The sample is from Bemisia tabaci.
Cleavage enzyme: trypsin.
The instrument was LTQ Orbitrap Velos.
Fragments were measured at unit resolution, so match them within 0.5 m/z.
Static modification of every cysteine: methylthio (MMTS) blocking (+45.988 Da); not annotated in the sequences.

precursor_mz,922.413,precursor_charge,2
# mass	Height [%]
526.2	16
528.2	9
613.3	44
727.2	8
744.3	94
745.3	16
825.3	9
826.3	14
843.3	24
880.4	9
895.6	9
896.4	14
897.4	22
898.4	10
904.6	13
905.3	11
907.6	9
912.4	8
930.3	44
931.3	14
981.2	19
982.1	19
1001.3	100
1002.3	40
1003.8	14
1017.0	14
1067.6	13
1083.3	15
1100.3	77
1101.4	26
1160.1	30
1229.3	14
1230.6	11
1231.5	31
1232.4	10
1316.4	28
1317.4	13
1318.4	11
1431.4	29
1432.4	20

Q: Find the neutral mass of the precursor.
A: The expression (m/z − 1.00728) × 2 evaluates to 1842.811 Da.

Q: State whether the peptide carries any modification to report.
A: None to report.

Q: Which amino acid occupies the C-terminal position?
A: K, that is, lysine.

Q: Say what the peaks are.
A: y4 (526.2), y5 (613.3), y7 (930.3), y8 (1001.3), y9 (1100.3), y10 (1229.3), y11 (1316.4), y12 (1431.4), b5 (528.2), b8 (843.3), b11 (1231.5), b8-H2O (825.3), b8-NH3 (826.3), b9-NH3 (897.4), b7-NH3 or y6-NH3 (727.2), y6 or b7 (744.3), b9-NH3 isotope (898.4), y7 isotope (931.3), y8 isotope (1002.3), y9 isotope (1101.4), b11 isotope (1232.4), y11 isotope (1317.4), y12 isotope (1432.4)

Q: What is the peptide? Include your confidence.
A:
1. GQNLDSEVAWMSSYEK (0.99)

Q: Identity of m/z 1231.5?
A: m/z 1231.5, ion b11, the first 11 residues (GQNLDSEVAWM), charge 1+.